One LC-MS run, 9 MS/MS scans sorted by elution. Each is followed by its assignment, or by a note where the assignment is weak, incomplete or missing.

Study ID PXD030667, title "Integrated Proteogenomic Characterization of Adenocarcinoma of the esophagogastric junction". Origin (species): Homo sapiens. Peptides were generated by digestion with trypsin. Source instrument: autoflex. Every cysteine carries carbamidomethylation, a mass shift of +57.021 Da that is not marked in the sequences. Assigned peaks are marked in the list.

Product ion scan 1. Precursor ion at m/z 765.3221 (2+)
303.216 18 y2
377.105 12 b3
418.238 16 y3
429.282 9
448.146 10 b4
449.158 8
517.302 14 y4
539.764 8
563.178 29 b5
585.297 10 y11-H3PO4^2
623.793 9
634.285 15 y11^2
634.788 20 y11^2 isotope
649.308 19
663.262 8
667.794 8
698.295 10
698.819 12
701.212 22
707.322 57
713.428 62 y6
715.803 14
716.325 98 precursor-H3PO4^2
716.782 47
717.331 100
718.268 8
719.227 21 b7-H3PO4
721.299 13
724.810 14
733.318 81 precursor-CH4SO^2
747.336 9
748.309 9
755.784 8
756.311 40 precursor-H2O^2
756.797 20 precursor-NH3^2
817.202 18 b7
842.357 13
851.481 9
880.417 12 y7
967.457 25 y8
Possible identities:
1. M(+15.99)DNADSS(+79.97)PVVDKR 0.95
2. M(+15.99)DNADS(+79.97)SPVVDKR 0.05
The peaks do not settle the modification site.

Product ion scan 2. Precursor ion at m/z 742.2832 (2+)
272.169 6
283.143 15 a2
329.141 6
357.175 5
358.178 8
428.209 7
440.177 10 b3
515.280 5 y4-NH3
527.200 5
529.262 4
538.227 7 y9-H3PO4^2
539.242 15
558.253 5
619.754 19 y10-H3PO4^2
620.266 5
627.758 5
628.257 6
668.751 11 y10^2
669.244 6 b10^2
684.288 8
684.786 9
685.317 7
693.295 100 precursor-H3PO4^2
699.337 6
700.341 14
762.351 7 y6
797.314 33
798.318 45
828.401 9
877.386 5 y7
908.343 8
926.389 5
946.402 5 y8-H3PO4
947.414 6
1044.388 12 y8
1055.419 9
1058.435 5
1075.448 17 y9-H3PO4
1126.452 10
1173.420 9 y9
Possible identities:
1. FYES(+79.97)DDDQKEK 0.99

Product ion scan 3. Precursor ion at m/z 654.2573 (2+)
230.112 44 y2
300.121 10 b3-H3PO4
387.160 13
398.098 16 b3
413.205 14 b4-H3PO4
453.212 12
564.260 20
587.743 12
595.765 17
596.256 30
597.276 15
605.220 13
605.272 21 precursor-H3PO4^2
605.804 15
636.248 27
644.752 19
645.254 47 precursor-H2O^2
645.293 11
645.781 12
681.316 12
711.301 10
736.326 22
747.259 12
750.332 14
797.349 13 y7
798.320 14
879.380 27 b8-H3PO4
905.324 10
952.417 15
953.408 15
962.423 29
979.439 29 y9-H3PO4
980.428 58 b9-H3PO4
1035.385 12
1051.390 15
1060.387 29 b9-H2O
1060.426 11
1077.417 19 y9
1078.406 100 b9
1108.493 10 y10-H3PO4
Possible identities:
1. TES(+79.97)IEEHATPN 0.95

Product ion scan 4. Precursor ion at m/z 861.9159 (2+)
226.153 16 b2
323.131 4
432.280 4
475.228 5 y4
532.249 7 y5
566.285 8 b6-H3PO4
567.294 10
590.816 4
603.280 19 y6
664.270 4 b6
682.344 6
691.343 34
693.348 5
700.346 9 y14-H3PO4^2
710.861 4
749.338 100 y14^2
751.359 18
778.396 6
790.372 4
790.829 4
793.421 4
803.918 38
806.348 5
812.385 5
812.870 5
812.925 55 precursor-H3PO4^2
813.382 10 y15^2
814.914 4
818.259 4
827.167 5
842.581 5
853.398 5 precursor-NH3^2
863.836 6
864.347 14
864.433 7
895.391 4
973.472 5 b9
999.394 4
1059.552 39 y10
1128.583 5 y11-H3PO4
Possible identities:
1. PKPSSS(+79.97)PVIFAGGQDR 0.80
2. PKPS(+79.97)SSPVIFAGGQDR 0.05
3. anything else 0.15
The peaks do not settle the modification site.

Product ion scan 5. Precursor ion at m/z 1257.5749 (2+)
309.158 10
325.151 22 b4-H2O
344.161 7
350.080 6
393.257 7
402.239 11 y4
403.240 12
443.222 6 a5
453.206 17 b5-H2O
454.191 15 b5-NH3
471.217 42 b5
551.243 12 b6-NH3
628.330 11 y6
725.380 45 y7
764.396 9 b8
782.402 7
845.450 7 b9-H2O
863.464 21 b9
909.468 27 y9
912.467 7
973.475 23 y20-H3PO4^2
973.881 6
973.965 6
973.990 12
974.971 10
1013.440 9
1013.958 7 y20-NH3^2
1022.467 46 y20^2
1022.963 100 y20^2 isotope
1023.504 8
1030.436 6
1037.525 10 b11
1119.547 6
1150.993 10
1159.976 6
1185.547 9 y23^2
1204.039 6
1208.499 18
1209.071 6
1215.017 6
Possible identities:
1. SGPTQPPVVSSTNEGS(+79.97)PSPPEPTGK 0.85
2. anything else 0.15

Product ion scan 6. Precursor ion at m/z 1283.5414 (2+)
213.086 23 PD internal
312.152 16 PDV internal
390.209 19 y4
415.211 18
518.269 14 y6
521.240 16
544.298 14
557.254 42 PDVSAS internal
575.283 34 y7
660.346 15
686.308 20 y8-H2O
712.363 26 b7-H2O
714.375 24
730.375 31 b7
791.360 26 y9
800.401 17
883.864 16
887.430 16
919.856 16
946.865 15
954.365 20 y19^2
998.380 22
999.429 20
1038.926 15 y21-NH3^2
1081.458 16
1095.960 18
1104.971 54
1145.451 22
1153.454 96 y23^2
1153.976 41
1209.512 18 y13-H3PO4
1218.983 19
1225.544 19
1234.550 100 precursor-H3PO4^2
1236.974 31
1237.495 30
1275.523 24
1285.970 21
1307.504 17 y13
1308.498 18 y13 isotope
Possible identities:
1. FLPDVSASSPEEPHS(+79.97)DSEGAGSGAR 0.90

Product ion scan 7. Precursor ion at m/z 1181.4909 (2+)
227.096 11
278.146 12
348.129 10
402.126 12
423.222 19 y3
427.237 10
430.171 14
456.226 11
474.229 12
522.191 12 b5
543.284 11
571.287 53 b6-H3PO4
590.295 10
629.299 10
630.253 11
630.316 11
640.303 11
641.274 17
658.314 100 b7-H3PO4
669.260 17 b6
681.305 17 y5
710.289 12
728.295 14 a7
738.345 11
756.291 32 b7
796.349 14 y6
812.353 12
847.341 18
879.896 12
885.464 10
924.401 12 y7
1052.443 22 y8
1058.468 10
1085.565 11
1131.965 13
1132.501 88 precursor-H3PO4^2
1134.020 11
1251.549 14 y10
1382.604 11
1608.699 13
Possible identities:
1. PLS(+79.97)SGFSPEEAQQQDEEFEK 0.50
2. PLSS(+79.97)GFSPEEAQQQDEEFEK 0.35
The peaks do not settle the modification site.

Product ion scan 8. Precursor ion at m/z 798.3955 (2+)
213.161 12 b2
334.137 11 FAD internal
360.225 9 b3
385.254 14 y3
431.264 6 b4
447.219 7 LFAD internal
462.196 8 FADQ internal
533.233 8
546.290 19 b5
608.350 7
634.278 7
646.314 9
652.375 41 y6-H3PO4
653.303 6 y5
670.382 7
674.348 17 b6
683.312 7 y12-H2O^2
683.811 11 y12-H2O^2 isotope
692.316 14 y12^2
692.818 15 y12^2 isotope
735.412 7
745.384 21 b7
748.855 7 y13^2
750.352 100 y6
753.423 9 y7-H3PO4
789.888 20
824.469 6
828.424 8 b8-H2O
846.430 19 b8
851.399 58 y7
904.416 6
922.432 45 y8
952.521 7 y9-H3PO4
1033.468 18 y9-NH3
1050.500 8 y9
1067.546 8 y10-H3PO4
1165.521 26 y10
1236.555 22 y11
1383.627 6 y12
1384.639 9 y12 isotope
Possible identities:
1. VLFADQATPTS(+79.97)PIR 0.90
2. VLFADQATPT(+79.97)SPIR 0.05
The peaks do not settle the modification site.

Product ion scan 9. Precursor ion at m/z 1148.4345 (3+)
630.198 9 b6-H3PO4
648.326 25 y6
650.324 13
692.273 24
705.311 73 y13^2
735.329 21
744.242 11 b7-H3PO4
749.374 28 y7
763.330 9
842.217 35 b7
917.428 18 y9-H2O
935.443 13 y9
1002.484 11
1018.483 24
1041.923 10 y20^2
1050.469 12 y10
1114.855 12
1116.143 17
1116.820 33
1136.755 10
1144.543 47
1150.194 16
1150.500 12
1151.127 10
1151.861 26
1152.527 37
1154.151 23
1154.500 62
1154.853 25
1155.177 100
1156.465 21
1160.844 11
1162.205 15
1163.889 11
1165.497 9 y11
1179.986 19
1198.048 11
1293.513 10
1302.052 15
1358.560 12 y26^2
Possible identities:
1. S(+79.97)DDESNNPFSSTDANGDSNPFDDDATSGTEVR 0.50
2. SDDES(+79.97)NNPFSSTDANGDSNPFDDDATSGTEVR 0.35
3. anything else 0.15
The peaks do not settle the modification site.